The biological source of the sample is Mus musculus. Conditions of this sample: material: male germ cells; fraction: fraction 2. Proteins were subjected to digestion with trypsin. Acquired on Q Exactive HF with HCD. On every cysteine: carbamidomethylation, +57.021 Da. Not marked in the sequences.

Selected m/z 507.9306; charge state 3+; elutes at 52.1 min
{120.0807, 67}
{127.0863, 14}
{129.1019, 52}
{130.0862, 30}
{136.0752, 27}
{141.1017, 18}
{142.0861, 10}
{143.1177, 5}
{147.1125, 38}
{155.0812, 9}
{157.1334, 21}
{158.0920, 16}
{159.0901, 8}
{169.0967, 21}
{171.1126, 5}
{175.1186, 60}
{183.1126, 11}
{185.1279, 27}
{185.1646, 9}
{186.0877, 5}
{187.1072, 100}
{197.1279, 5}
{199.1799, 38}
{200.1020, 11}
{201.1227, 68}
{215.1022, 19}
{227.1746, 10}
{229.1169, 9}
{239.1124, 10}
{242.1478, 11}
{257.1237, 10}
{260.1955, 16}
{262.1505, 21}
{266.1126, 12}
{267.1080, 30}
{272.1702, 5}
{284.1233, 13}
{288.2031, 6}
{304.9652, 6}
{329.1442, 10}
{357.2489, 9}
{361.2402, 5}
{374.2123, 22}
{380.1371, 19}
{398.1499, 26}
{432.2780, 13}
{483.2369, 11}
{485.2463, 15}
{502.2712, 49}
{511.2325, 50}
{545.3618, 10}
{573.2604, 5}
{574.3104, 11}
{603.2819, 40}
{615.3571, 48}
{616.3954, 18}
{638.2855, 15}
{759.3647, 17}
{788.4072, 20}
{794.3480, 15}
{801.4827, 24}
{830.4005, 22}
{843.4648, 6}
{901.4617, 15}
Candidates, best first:
  HEMLPAN[+0.9840]LIQAQR (confidence 99%)
PTMs: deamidation on N7 | Chemical formula: C65H108N20O20S | Theoretical neutral mass: 1520.7769 Da | Matched intensity: 29% | Protein match: 6-phosphogluconate dehydrogenase, decarboxylating (Pgd, Q9DCD0) | Order not shown by the fragments: H1-E2, P5-A6, A11-Q12
Fragment ions:
- 158.0920: y1-NH3
- 175.1186: y1
- 239.1124: a2
- 267.1080: b2
- 284.1233: int. PAN[+0.9840]
- 374.2123: y3
- 380.1371: b3-H2O
- 398.1499: b3
- 483.2369: a4
- 485.2463: y4-NH3
- 502.2712: y4
- 511.2325: b4
- 615.3571: y5
- 794.3480: b7
- 843.4648: y7